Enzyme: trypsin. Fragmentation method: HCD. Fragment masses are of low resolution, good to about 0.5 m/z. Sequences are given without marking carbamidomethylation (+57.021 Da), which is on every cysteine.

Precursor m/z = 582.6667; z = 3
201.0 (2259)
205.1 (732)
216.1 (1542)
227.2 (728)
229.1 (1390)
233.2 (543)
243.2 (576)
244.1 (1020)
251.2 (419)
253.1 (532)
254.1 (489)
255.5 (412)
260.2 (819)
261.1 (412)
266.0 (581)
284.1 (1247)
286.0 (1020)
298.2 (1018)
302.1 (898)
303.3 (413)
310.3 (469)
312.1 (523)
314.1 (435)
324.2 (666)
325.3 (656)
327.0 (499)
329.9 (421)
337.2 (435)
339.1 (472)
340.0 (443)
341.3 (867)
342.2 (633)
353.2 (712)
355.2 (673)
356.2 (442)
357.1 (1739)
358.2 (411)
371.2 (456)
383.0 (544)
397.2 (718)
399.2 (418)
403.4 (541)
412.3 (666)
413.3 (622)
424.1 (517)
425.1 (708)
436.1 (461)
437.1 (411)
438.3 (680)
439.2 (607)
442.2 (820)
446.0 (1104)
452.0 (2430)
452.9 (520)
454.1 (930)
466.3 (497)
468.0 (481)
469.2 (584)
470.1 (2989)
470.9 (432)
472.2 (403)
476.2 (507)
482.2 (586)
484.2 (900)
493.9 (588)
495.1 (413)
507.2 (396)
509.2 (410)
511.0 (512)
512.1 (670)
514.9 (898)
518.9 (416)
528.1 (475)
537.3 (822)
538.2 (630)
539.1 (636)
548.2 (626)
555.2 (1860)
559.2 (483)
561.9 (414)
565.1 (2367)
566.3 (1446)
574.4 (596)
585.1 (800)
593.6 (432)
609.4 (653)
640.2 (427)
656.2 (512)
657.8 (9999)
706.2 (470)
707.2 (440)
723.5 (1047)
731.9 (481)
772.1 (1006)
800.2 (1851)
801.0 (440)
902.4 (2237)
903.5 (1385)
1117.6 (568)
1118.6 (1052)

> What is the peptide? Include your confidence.
FGPMPVSKPVFLWLK
Confidence: high, 99%

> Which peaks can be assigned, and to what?
260.2: y2 +LK
446.0: y3 +W
902.4: y7
452.0: y7++
1117.6: y9 +SK
657.8: y11++ +PV
514.9: y13+++ +PM
205.1: b2 +FG
302.1: b3 +P
284.1: b3-H2O
800.2: y14++ or b14++
903.5: y7 M+1

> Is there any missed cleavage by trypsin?
Zero missed sites.

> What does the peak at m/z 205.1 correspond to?
The ion b2 accounts for m/z 205.1: the first 2 residues (FG), charge 1+.

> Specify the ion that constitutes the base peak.
m/z 657.8 is labelled y11++, which refers to the last 11 residues (PVSKPVFLWLK), charge 2+.

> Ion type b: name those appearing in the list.
b2 and b3.